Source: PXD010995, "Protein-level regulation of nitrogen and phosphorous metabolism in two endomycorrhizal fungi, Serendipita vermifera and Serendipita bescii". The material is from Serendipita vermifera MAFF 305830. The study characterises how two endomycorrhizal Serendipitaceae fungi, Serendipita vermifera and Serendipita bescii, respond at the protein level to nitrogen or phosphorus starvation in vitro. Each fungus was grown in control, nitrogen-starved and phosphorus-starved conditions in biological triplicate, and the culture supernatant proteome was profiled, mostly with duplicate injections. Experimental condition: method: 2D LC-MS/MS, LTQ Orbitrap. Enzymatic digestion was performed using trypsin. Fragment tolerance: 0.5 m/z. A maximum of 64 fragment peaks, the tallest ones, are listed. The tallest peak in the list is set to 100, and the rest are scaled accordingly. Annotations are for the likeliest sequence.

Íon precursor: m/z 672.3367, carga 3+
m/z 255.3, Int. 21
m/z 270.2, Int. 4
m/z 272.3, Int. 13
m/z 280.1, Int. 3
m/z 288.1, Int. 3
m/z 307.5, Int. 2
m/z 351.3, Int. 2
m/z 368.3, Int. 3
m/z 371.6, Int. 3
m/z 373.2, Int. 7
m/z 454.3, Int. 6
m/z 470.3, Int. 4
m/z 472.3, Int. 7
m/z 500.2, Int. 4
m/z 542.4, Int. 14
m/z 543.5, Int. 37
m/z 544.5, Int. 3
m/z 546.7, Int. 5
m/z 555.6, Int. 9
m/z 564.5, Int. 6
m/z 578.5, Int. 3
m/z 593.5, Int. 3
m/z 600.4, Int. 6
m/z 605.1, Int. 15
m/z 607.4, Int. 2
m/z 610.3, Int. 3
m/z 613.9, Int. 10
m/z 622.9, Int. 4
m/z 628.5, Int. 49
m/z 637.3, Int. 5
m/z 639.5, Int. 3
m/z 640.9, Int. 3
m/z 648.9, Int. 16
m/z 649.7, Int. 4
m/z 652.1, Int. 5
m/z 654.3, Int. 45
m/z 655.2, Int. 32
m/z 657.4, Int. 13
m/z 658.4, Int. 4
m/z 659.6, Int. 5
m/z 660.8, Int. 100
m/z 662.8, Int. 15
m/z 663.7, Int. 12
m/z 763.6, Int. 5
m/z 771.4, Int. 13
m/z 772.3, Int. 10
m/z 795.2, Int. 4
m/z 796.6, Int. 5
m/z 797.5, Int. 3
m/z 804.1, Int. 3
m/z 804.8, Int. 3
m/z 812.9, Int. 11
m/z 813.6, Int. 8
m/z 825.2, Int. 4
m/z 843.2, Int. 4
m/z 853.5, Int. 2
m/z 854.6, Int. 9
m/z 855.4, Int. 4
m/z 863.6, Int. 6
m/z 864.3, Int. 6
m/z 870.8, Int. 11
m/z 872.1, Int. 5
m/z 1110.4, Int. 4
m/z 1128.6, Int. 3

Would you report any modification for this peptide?
No, none.

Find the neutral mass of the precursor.
The m/z less the proton mass (1.00728), all multiplied by 3, is 2013.988 Da.

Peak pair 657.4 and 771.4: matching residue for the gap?
Subtraction gives 114.0, which matches the residue mass of asparagine (N) (114.0).

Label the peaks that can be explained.
y2-NH3 255.3, y2 272.3, b3-H2O 373.2, y4 472.3, y15 3+ 542.4, y11 2+ 578.5, y5 600.4, b11-H2O 2+ 613.9, b11 2+ 622.9, y6 657.4, y7 771.4, y15 2+ 812.9, y8-NH3 853.5, y16 2+ 870.8

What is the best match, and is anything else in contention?
QFDERPSPSTVNGQTVPR
Confidence: very strong, 99%

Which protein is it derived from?
ribonuclease T2 (M408DRAFT_260268, A0A0C2WZJ5), residues 118 to 135.

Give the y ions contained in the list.
y2, y4, y5, y6, y7, y11, y15 and y16.

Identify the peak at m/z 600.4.
Peak at m/z 600.4, assigned y5: the last 5 residues (QTVPR), charge 1+.